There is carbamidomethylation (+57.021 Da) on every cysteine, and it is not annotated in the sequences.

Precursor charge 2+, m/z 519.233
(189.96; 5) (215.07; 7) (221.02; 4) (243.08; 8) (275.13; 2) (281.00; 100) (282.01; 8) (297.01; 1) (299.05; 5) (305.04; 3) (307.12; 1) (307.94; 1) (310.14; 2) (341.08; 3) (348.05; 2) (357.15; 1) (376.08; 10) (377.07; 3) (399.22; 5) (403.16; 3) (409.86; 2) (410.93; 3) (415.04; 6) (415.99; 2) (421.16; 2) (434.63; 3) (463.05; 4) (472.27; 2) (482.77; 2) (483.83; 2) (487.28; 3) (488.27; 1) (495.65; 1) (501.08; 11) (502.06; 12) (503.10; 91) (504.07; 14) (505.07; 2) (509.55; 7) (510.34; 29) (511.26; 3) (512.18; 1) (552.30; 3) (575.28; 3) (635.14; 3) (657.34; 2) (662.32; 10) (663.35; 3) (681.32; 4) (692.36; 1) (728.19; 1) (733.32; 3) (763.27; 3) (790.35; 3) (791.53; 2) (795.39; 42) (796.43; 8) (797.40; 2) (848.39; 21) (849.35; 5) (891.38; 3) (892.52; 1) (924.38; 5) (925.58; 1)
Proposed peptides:
* [Acetyl]-M[Oxidation]DASATGAGAK [99%]
Modifications: acetylation on the N-terminus and oxidation on M1
Calculated monoisotopic mass: 1036.4495 Da
Explained intensity: 24%
Bonds covered: 7 of 10
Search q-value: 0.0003
Residues whose order the peaks leave open: A5-T6, G7-A8, G9-A10
Fragment annotation: 275.13 y3; 403.16 y5; 575.28 y7; 662.32 y8; 733.32 y9; 848.39 y10; 189.96 b1; 305.04 b2; 376.08 b3; 463.05 b4; 635.14 b6; 763.27 b8; 891.38 b10; 487.28 y6-NH3; 510.34 parent-H2O^2; 377.07 b3 13C; 488.27 y6-NH3 13C; 663.35 y8 13C; 849.35 y10 13C; 892.52 b10 13C

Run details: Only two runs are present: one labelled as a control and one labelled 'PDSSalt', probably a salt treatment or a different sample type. The protease here was trypsin. Tandem mass spectra were obtained by CID. Fragment m/z values are accurate only to about 0.5.